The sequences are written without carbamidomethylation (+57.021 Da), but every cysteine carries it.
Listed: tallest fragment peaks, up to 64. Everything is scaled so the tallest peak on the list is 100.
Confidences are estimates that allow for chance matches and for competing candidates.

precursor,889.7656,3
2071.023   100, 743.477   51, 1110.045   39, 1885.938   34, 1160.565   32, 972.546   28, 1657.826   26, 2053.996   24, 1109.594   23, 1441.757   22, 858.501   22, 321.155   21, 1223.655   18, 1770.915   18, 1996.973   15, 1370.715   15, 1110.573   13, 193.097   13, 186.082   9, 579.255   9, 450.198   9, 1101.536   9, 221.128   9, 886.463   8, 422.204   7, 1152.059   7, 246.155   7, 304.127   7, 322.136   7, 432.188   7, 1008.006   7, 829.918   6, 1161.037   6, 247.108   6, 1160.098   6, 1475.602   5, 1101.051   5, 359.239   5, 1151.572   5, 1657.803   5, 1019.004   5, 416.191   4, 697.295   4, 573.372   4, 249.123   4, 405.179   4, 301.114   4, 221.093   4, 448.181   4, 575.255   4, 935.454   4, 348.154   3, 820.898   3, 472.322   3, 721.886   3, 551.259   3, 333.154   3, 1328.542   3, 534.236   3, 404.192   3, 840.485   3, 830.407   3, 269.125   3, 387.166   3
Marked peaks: 193.097 [int. GY-CO], 221.093 [int. GY], 221.128 [int. TF-CO], 246.155 [y2], 249.123 [int. TF], 301.114 [int. GQD], 333.154 [int. FGQ], 348.154 [int. EAF], 359.239 [y3], 422.204 [a5], 432.188 [b5-H2O], 448.181 [int. FGQD], 450.198 [b5], 472.322 [y4], 573.372 [y5], 579.255 [b6-H2O], 743.477 [y7], 820.898 [y15-NH3++], 840.485 [y8-H2O], 858.501 [y8], 972.546 [y9], 1109.594 [y10], 1223.655 [y11], 1370.715 [y12], 1441.757 [y13], 1657.826 [y15], 1770.915 [y16], 1885.938 [y17], 1996.973 [y18-NH3], 2053.996 [y19-NH3], 2071.023 [y19]
Top candidate: GAGYTFGQDISEAFNHNN[+0.9840]GLTLIAR, 0.99
Modifications: deamidation on N18 | Chemical formula: C117H175N33O39 | Monoisotopic mass: 2666.2725 Da | Mass error: +0.9 ppm | Bonds covered: 16 of 24 | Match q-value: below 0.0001 | Source protein: Serine/threonine-protein phosphatase (SMACR_04756, A0A8S9A0V7) | Residues: 233-257 | Species: Sordaria macrospora | Neutral mass: 2666.275 Da

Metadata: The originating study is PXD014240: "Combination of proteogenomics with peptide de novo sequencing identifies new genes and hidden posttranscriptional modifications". Biological source: Sordaria macrospora. Recorded for this sample: strain: R19027 (wild type); genotype: wild type; genome: PRJNA391581; material: mycelium; time: 7 days; medium: BMM liquid medium; method: trypsin digestion, pH 8. Proteins were cut into peptides with trypsin.